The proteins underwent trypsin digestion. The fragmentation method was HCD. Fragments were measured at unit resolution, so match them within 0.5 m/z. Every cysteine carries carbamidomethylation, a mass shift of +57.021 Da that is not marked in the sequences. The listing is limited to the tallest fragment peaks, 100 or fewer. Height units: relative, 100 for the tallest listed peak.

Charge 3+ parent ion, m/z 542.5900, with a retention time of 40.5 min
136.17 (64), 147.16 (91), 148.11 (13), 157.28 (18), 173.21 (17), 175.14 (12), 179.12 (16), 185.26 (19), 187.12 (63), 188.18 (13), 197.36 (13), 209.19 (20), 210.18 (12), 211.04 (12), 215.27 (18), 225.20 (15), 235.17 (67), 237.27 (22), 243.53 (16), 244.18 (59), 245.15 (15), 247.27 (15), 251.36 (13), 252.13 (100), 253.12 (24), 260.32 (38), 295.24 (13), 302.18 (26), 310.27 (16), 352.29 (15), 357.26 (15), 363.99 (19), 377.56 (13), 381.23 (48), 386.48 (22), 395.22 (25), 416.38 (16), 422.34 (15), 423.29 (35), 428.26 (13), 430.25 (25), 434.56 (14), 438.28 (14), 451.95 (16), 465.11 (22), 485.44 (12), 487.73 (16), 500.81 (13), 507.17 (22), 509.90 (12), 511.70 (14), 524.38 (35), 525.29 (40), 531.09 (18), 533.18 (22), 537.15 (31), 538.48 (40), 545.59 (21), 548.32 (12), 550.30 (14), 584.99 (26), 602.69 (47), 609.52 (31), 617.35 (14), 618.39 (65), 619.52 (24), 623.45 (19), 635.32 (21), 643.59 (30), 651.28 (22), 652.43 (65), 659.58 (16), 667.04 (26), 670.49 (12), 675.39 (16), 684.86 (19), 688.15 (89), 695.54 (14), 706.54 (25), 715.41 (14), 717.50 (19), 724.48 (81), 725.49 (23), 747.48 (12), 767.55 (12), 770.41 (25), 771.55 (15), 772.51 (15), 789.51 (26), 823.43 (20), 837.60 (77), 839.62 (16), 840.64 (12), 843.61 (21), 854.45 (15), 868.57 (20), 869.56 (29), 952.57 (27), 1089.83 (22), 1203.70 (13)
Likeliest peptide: NHGEVDHLDGEYIK (99%)
Chemical formula: C70H104N20O25
Calculated monoisotopic mass: 1624.7481 Da
Precursor mass error: +0.0 ppm
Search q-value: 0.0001
Organism: Deinococcus radiodurans
Precursor neutral mass: 1624.748 Da
Residues whose order the peaks leave open: N1-H2, G10-E11
Fragment matches:
  136.17 Imm-Y
  147.16 y(1)
  235.17 b(2)-NH3
  252.13 b(2)
  260.32 y(2)
  395.22 b(7)++
  423.29 y(3)
  438.28 b(4)
  451.95 b(8)++
  545.59 y(9)++
  602.69 b(11)++
  609.52 y(5)
  635.32 b(6)-NH3
  652.43 b(6)
  659.58 y(11)++
  688.15 y(12)++
  724.48 y(6)
  725.49 y(6) 13C
  789.51 b(7)
  837.60 y(7)
  1203.70 b(11)